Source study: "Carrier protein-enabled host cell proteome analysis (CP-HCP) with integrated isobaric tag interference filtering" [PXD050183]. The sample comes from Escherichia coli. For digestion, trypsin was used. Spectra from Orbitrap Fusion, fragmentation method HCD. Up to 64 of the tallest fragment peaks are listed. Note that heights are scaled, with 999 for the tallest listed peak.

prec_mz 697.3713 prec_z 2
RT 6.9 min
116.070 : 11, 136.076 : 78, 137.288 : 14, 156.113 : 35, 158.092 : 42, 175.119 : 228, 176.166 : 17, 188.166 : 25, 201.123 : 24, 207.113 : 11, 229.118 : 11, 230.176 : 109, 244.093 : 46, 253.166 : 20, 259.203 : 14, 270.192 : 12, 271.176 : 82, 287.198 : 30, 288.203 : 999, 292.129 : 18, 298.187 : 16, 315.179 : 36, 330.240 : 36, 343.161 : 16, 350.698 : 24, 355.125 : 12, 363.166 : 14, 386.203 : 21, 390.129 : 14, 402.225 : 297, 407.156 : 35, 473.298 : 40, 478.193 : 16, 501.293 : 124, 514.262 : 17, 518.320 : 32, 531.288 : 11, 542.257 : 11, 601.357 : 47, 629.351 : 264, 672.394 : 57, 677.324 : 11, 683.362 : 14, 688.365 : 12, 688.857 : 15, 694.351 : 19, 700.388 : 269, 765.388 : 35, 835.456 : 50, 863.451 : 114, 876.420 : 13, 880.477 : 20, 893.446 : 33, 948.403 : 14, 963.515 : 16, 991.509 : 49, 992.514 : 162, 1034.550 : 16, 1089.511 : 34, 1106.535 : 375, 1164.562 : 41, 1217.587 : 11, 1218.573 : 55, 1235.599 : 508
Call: [TMT6plex]-GDVQAYQDIR (99%)
Mods: a TMT 6/10/11-plex tag on the N-terminus; Calculated monoisotopic mass: 1392.7200 Da; Error: +5.7 ppm; Backbone bonds with an ion: 8 of 9; Source protein: Trehalose-6-phosphate synthase (otsA, Q8XCE7); Residues: 302-311; Stretches of unproven order: G1-D2
Fragment assignments: 136.076 is imm(Y); 158.092 is y_1-NH3; 175.119 is y_1; 201.123 is int. DI-CO; 229.118 is int. DI; 244.093 is int. QD; 270.192 is y_2-H2O; 271.176 is y_2-NH3; 288.203 is y_2; 292.129 is int. YQ; 343.161 is int. DVQ; 363.166 is int. QAY; 386.203 is y_3-NH3; 402.225 is b_2; 407.156 is int. YQD; 473.298 is a_3; 478.193 is int. AYQD; 501.293 is b_3; 514.262 is y_4-NH3; 531.288 is y_4; 629.351 is b_4; 672.394 is a_5; 677.324 is y_5-NH3; 683.362 is b_5-NH3; 688.365 is p-H2O 2+; 688.857 is p-NH3 2+; 694.351 is y_5; 700.388 is b_5; 765.388 is y_6; 835.456 is a_6; 863.451 is b_6; 876.420 is y_7-NH3; 893.446 is y_7; 963.515 is a_7; 991.509 is b_7; 992.514 is y_8; 1089.511 is b_8-NH3; 1106.535 is b_8